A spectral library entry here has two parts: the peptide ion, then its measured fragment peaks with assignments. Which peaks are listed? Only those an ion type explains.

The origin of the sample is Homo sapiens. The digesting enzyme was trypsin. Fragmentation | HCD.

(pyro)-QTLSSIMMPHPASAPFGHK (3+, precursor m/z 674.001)
911.472 <100> (y(9)) | 235.119 <40> (internal PH) | 704.337 <39> (y(13)^2) | 573.296 <38> (y(11)^2) | 524.770 <28> (y(10)^2) | 804.394 <26> (y(15)^2) | 308.160 <25> (b(3)-H2O) | 413.203 <24> (b(4)) | 326.171 <22> (b(3)) | 1145.585 <22> (y(11))
760.877 <21> (y(14)^2) | 638.817 <18> (y(12)^2) | 595.308 <17> (b(6)-H2O) | 847.909 <17> (y(16)^2) | 482.224 <15> (b(5)-H2O) | 585.314 <15> (y(5)) | 395.193 <10> (b(4)-H2O) | 201.123 <9> (internal LS) | 515.766 <8> (y(10)-H2O^2) | 814.422 <7> (y(8))
893.461 <7> (y(9)-H2O) | 456.239 <7> (y(9)^2) | 207.124 <7> (internal PH-CO) | 385.209 <7> (a(4)) | 332.164 <7> (internal SIM) | 366.160 <7> (internal MPH) | 497.200 <6> (internal MMPH) | 1048.538 <6> (y(10)) | 743.384 <5> (y(7)) | 183.113 <5> (internal LS-H2O)
270.145 <5> (internal LSS-H2O) | 419.194 <4> (internal SSIM) | 613.323 <4> (b(6)) | 245.131 <4> (internal IM) | 744.367 <4> (b(7)) | 656.350 <4> (y(6)) | 298.175 <3> (a(3)) | 288.154 <3> (internal LSS) | 838.906 <3> (y(16)-H2O^2) | 263.088 <3> (internal MM)
217.136 <3> (internal IM-CO) | 500.239 <3> (b(5)) | 795.386 <3> (y(15)-H2O^2) | 360.140 <3> (internal MMP)
Confidence in the match: 99%